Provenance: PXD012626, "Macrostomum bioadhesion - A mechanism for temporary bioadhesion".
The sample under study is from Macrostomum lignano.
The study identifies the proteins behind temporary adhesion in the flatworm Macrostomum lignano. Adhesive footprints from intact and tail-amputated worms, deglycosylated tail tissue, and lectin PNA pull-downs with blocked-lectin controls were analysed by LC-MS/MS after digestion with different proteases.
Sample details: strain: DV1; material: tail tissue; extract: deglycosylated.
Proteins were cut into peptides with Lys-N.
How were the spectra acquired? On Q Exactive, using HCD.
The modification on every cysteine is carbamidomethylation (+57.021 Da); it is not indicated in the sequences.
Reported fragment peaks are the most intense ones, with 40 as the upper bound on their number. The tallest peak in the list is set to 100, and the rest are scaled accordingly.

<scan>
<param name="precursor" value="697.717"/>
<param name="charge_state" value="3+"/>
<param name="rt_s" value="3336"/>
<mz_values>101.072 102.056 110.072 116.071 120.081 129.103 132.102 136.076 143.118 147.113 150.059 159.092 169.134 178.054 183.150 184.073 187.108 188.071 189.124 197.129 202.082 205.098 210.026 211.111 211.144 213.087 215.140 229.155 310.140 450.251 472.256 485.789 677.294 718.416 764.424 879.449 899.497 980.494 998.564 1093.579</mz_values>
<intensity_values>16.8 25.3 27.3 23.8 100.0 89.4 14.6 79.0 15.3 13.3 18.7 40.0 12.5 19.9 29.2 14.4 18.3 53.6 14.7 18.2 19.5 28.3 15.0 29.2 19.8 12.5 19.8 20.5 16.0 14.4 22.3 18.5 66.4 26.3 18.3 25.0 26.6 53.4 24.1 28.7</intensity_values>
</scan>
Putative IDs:
* KKINDVSNVLTDFEELVK [90%]
Mods: none
Calculated mass: 2090.1259 Da
Matched intensity: 38%
Backbone bonds with an ion: 7 of 17
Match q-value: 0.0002
Neutral mass: 2090.129 Da
Fragment assignments: 120.08 imm. F, 129.10 b2²⁺, 980.49 y8, 1093.58 y9, 899.50 b8, 102.06 imm. E, 879.45 y7, 998.56 b9, 229.16 y2-NH3, 764.42 y6, 450.25 b8²⁺, 147.11 y1